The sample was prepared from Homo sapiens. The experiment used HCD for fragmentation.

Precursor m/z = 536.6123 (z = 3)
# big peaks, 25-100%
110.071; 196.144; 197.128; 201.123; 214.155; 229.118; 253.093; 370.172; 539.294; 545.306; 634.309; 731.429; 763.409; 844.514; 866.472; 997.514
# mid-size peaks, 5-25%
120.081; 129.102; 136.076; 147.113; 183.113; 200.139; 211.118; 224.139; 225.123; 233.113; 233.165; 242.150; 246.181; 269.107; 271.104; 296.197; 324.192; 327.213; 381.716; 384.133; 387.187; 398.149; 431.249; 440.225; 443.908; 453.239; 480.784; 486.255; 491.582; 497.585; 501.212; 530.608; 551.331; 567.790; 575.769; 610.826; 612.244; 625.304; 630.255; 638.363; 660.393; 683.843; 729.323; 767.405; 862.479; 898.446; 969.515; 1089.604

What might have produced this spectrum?
QLVARPDVVEMHDV (0.99)

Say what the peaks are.
immonium H 110.07
int(VE-CO) 201.12
a_2 214.16
b_2-H2O 224.14
b_2-NH3 225.12
int(VE) 229.12
y_2 233.11
b_2 242.15
int(HD) 253.09
int(MH) 269.11
b_3-NH3 324.19
int(VAR) 327.21
y_3 370.17
b_7-H2O²⁺ 381.72
int(MHD) 384.13
int(EMH) 398.15
b_8-H2O²⁺ 431.25
int(ARPD) 440.23
b_9-H2O²⁺ 480.78
y_4 501.21
p-H2O³⁺ 530.61
b_10-H2O²⁺ 545.31
b_5-NH3 551.33
b_11-H2O²⁺ 610.83
y_5-H2O 612.24
y_11-H2O²⁺ 625.30
y_5 630.26
y_11²⁺ 634.31
y_12²⁺ 683.84
y_6 729.32
b_7-NH3 763.41
b_8-NH3 862.48
b_10-H2O 1089.60

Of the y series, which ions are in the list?
y2, y3, y4, y5, y6, y11 and y12.